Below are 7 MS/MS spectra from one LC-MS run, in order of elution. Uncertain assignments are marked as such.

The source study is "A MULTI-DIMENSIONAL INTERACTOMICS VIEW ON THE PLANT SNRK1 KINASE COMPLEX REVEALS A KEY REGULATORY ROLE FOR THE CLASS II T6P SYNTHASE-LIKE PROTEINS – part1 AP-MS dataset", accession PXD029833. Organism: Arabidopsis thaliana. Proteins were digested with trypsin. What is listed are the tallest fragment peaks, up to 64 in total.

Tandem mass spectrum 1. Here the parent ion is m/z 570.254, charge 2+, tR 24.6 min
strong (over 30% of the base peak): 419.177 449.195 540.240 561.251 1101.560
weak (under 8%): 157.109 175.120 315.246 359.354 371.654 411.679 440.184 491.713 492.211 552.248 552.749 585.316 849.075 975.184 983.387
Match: none found

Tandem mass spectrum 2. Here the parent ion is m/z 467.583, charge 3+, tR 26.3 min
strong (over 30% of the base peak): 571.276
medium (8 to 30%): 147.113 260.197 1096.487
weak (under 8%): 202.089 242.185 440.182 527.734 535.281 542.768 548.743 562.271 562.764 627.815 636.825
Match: none found

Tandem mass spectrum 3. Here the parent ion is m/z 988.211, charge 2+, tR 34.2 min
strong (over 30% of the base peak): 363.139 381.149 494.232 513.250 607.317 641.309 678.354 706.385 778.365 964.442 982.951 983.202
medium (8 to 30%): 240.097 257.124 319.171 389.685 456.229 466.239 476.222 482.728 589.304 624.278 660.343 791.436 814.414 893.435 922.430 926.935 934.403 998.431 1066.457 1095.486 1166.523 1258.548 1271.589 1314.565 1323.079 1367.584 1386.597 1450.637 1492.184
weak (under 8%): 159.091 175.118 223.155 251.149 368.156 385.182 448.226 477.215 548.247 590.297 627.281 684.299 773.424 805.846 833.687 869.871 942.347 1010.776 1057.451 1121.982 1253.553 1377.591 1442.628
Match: unknown

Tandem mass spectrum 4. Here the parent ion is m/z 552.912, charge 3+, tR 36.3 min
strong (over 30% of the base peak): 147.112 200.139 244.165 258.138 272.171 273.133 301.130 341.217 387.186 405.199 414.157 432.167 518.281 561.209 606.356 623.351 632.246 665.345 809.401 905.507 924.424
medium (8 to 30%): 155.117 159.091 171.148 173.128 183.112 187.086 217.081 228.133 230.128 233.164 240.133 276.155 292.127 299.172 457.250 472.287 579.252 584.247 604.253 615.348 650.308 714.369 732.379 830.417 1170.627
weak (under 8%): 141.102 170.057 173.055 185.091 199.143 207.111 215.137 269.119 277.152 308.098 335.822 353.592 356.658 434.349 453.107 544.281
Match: no reliable match

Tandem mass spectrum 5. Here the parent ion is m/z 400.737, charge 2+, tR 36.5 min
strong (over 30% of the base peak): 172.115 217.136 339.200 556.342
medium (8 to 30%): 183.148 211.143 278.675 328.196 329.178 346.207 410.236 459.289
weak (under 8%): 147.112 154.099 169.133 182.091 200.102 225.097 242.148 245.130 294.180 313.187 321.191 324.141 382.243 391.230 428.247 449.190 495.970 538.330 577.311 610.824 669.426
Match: FPPIQAK
Estimated confidence: favoured, 65%
Competing matches: none of these, outside chance, 35%
Matched peaks: 147.112 = y1, 183.148 = internal-PI-CO, 200.102 = internal-QA, 211.143 = internal-PI, 242.148 = internal-IQ, 245.130 = b2, 278.675 = y5++, 313.187 = internal-IQA, 328.196 = y3-H2O, 329.178 = y3-NH3, 339.200 = internal-PIQ, 346.207 = y3, 410.236 = internal-PIQA, 459.289 = y4, 556.342 = y5

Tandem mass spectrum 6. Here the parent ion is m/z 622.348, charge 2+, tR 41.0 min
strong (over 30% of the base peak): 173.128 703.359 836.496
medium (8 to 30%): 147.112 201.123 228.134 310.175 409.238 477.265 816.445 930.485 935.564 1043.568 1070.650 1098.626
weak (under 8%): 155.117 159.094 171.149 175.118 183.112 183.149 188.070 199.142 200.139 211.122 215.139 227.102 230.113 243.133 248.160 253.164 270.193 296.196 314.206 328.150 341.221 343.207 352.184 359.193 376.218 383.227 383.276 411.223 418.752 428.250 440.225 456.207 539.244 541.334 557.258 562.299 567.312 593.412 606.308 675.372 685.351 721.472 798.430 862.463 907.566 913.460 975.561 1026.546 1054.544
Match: TVINVPSSLDAK
Estimated confidence: probable, 95%
Mods: none; Backbone bonds with an ion: 7 of 11; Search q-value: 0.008; Order not fixed by the main ion series: T1-V2, P6-S8, L9-D10
Matched peaks: 147.112 = y1, 173.128 = a2, 183.112 = b2-H2O, 200.139 = y2-H2O, 201.123 = b2, 296.196 = b3-H2O, 314.206 = b3, 359.193 = y7++, 411.223 = b4-NH3, 428.250 = b4, 798.430 = b8, 816.445 = y8, 913.460 = y9-NH3, 930.485 = y9, 1026.546 = b10, 1043.568 = y10

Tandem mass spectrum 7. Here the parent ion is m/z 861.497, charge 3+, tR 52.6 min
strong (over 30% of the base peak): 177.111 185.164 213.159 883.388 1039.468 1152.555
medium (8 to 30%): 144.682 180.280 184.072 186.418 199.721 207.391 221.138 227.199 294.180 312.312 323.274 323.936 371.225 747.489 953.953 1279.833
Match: no reliable match